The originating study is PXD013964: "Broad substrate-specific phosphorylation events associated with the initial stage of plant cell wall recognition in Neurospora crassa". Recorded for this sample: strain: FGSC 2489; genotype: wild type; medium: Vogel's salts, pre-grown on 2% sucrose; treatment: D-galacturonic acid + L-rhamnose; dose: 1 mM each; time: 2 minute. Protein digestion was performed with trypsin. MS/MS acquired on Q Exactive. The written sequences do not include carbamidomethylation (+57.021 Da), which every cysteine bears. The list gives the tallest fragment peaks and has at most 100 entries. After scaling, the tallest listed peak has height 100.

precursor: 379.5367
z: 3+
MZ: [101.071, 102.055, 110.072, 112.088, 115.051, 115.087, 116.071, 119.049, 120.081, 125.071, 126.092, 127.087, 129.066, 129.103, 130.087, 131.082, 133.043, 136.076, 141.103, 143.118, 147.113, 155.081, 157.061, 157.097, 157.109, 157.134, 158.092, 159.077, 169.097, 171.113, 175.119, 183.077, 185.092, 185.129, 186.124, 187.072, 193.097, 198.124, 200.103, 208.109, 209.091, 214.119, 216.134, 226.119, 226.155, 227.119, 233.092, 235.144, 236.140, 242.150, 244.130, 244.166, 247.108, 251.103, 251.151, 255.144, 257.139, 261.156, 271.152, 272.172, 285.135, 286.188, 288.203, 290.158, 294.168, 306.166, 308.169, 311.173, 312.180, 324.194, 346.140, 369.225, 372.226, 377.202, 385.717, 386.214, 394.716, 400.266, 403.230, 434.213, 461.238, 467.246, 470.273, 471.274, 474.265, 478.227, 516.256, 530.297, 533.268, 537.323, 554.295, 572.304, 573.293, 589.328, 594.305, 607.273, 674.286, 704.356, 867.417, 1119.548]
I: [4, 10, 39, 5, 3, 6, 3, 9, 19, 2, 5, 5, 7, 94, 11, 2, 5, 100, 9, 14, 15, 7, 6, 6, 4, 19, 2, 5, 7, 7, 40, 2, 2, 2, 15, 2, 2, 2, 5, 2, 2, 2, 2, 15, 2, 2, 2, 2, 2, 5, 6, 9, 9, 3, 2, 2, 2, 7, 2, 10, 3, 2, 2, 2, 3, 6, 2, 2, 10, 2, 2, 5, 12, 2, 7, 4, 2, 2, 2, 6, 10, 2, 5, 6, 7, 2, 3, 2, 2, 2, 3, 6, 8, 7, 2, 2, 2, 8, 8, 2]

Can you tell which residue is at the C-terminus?
It is lysine (K).

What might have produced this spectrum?
  IGVYDKAENK - confident

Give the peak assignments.
147.113 y1, 261.156 y2, 131.082 y2++, 461.238 y4, 589.328 y5, 704.356 y6, 867.417 y7, 434.213 y7++, 171.113 b2, 129.103 y1-H2O, 130.087 y1-NH3, 244.130 y2-NH3, 572.304 y5-NH3, 143.118 a2, 478.227 int YDKA, 102.055 imm. E, 136.076 imm. Y

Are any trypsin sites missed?
Uncut after K6; total 1.